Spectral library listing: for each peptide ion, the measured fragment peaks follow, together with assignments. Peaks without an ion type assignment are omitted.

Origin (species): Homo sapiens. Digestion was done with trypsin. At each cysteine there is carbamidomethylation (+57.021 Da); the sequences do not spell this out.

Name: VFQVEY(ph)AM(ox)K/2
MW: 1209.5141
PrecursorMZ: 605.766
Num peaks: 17
276.132 24 FQ internal
365.188 11 y3
375.203 11 b3
418.665 14 y6++
472.146 16 VEY(ph) internal
473.693 11 y7-H2O++
474.186 25 y7-NH3++
482.698 11 y7++
556.223 12 y8++
608.215 64 y4
737.253 100 y5
772.329 27 y6-CH4SO
836.323 98 y6
946.360 14 y7-H2O
947.363 49 y7-NH3
964.388 18 y7
1111.450 13 y8
Confidence: near certain, 99%

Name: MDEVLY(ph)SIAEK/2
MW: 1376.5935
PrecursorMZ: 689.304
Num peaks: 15
344.148 19 DEV internal
376.113 28 b3
442.272 6 y4-H2O
447.194 9 a4
475.185 16 b4
501.757 9 y8++
557.276 8 y9-H2O++
588.271 11 b5
790.340 49 y6
831.304 10 b6
903.424 100 y7
1002.497 9 y8
1003.501 9 y8 isotope
1131.527 18 y9
1246.541 8 y10
Confidence: near certain, 99%

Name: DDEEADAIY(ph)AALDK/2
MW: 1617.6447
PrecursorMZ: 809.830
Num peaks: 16
360.101 48 b3
375.226 22 y3
489.144 39 b4
517.293 18 y5
560.184 64 b5
630.284 16 y11++
694.800 23 y12++
746.246 100 b7
760.325 94 y6
859.328 20 b8
873.409 34 y7
944.450 35 y8
1059.473 66 y9
1130.507 24 y10
1244.418 16 b11
1259.558 16 y11
Confidence: near certain, 99%